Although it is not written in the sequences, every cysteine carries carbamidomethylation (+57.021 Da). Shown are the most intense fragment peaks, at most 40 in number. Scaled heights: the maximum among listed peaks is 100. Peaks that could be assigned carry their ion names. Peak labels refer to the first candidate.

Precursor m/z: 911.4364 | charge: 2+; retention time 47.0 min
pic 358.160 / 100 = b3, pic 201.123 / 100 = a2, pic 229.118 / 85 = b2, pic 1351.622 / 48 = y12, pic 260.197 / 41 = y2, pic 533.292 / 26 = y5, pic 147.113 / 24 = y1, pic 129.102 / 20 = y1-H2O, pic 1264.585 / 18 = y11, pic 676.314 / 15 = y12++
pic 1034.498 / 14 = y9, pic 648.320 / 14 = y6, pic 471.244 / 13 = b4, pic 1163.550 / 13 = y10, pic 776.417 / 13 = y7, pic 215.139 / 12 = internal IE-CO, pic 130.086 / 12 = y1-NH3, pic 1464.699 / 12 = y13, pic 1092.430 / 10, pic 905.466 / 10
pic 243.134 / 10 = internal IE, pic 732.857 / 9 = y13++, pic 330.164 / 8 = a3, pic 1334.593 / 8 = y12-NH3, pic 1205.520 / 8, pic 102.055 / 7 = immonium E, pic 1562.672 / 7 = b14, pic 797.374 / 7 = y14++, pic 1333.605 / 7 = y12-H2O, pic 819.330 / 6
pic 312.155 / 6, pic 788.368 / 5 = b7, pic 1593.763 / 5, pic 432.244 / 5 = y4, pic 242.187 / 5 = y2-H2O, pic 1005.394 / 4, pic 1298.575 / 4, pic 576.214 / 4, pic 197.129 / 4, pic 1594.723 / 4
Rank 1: DIEISTEEEKDTGDLK
Conf.: 99%
Elemental formula: C75H124N18O34 | Monoisotopic mass: 1820.8527 Da | Precursor mass error: +3.0 ppm | Intensity explained: 91% | Cleavages seen: 12 of 15 | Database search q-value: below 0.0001 | Source protein: La-related protein 7 (LARP7, Q4G0J3) | Precursor neutral mass: 1820.858 Da | Stretches of unproven order: D1-I2, G13-D14

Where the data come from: The sample is from Homo sapiens. Enzyme: trypsin. Spectra were recorded on Q Exactive Plus using HCD fragmentation.